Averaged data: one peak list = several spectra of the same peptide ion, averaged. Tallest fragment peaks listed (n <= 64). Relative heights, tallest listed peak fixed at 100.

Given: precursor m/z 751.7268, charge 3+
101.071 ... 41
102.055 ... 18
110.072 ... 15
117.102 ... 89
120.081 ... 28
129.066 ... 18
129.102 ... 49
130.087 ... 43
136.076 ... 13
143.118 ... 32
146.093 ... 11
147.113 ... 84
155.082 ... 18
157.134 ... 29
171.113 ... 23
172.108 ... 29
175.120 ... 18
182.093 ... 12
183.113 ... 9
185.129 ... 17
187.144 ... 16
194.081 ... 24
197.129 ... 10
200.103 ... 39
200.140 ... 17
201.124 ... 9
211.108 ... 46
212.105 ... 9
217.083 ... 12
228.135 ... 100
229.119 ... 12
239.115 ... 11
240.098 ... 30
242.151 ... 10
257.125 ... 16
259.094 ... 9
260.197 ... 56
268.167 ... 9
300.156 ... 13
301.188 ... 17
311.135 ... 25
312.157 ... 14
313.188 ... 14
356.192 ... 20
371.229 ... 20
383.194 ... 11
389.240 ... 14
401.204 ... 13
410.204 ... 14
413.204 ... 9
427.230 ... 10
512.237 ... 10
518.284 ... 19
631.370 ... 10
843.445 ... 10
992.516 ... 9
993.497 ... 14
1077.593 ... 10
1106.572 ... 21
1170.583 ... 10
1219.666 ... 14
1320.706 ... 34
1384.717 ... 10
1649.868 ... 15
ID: VQQAIDTITLLQM[Oxidation]EIEELK and a sodium ion in place of a proton (+21.982 Da), position not fixed by the fragments
Assignment confidence: 0.99
Protein match: Cell division protein ZapB (zapB, P0AF36) | Organism: Escherichia coli
Assigned peaks: imm Q 101.071; imm E 102.055; y1-H2O 129.102; y1-NH3 130.087; y1 147.113; a2 200.140; b2-NH3 211.108; b2 228.135; y2 260.197; internal AID 300.156; internal QAI 313.188; b3 356.192; y3-H2O 371.229; y3 389.240; internal AIDT 401.204; b4-NH3 410.204; b4 427.230; y4 518.284; y5 631.370; y8-CH4SO 993.497; y9-CH4SO 1106.572; y9 1170.583; y10-CH4SO 1219.666; y11-CH4SO 1320.706; y11 1384.717; y14-CH4SO 1649.868

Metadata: The sample derives from Escherichia coli. The spectra were recorded with HCD fragmentation.